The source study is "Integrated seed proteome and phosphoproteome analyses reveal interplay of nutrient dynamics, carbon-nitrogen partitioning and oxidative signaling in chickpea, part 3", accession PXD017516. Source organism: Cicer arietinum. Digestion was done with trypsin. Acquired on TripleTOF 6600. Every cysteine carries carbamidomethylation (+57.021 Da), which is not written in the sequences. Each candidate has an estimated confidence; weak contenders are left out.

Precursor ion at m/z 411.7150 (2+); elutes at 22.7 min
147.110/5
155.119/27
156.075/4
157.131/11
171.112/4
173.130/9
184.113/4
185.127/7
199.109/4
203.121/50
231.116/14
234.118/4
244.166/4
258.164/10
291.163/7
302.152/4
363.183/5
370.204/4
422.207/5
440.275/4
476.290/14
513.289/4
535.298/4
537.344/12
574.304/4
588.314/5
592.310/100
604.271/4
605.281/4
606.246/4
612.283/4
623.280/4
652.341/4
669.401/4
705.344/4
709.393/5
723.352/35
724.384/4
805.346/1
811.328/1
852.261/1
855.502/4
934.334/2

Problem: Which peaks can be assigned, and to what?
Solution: 291.163 (y3 +GSK) | 422.207 (y4 +M) | 592.310 (y6 +GI) | 723.352 (y7 +M) | 231.116 (b2 +VM) | 574.304 (y6-H2O) | 705.344 (y7-H2O) | 203.121 (a2) | 171.112 (int(GI)) | 302.152 (int(MGI))

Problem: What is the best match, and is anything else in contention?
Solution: VMGIMGSK (firm, 99%)

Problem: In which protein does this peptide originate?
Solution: Bifunctional aspartokinase/homoserine dehydrogenase 2, chloroplastic-like isoform X1 (LOC101495466, A0A1S2YB74), residues 592 to 599.

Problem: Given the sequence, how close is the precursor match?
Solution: The calculated m/z equals 411.7142; accordingly, the error equals +1.8 ppm.

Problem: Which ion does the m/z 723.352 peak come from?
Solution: The ion y7 accounts for m/z 723.352: the last 7 residues (MGIMGSK), charge 1+.

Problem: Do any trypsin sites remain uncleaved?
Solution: No missed sites.